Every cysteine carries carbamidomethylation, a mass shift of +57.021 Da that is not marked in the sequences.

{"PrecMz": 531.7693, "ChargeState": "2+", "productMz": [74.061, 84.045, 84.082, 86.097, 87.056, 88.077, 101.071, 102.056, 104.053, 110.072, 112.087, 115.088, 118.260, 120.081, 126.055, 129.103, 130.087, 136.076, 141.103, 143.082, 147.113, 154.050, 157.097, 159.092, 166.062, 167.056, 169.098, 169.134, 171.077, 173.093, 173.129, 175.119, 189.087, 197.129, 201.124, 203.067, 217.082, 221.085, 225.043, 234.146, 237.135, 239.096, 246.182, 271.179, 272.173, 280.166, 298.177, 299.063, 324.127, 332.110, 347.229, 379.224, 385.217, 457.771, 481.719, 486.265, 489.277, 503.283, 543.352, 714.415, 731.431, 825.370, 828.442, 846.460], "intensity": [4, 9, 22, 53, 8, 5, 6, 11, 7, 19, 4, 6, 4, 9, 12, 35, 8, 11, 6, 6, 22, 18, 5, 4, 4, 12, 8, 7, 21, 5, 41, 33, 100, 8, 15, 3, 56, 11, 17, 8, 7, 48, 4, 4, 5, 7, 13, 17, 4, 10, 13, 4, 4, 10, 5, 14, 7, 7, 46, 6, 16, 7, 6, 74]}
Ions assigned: 147.11 (y1 +K) | 246.18 (y2 +V) | 347.23 (y3 +T) | 543.35 (y5 +PV) | 731.43 (y7 +ST) | 846.46 (y8 +D) | 217.08 (b2 +SE) | 332.11 (b3 +D) | 129.10 (y1-H2O) | 130.09 (y1-NH3) | 828.44 (y8-H2O) | 189.09 (a2) | 280.17 (int. TPV-H2O) | 298.18 (int. TPV) | 74.06 (immonium T) | 84.05 (immonium E-H2O) | 84.08 (immonium K-NH3) | 102.06 (immonium E)
Likeliest peptide: SEDSTPVTVK
Confidence: 99%
Precursor error: -0.0 ppm
Share of listed intensity explained: 47%
Protein's organism: Enterobacter cloacae
Observed mass: 1061.524 Da
Order not fixed by the main ion series: S1-E2, S4-T5, P6-V7

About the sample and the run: Taxonomy: Enterobacter cloacae. Recorded for this sample: strain: ATCC 23355; material: cell lysate; extract: streptavidin enrichment of click-labelled proteins. enzyme=trypsin. The instrument was Q Exactive Plus. Fragment peaks have been charge-reduced to 1+ wherever their charge could be determined.